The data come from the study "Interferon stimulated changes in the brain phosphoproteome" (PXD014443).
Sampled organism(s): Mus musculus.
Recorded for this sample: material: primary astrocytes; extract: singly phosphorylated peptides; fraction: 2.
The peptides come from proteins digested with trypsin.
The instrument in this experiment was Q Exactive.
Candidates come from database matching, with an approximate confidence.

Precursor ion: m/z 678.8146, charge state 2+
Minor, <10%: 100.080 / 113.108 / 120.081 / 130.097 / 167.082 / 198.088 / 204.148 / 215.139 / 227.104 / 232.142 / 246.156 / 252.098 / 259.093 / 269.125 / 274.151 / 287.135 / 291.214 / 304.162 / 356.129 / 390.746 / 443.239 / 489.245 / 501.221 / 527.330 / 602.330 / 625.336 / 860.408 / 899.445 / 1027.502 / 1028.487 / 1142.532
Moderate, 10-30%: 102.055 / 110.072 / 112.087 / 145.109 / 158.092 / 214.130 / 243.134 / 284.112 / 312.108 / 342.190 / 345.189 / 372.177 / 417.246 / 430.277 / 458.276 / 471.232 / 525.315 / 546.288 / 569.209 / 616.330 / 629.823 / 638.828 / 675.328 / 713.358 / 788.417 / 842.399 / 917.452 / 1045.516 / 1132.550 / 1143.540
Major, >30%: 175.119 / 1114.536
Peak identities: imm E = 102.055, imm R-NH3 = 112.087, cleaved tag = 145.109, y1-NH3 = 158.092, y1 = 175.119, internal EI-CO = 215.139, internal EI = 243.134, internal EE = 259.093, a1 = 284.112, y2-NH3 = 287.135, y2 = 304.162, b1 = 312.108, b2-H3PO4 = 342.190, internal EIE = 372.177, y3 = 417.246, b3-H3PO4 = 471.232, internal EIEE = 501.221, y4 = 546.288, b3 = 569.209, precursor-H3PO4²⁺ = 629.823, y5 = 675.328, b5-H3PO4 = 713.358, y6 = 788.417, b6-H3PO4 = 842.399, y7-H2O = 899.445, y7 = 917.452, y8-H2O = 1027.502, y8-NH3 = 1028.487, y8 = 1045.516
Best match: (itraq4)-S(ph)QEIEELER
Match confidence: very high
Elemental formula: C50[13C]3H90N14[15N]O24P | Calculated monoisotopic mass: 1355.6092 Da | Precursor mass error: +4.0 ppm | Intensity explained: 58% | Backbone bonds with an ion: 8 of 8 | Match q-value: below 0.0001 | Taxon: Mus musculus | Precursor neutral mass: 1355.615 Da | Residues whose order the peaks leave open: none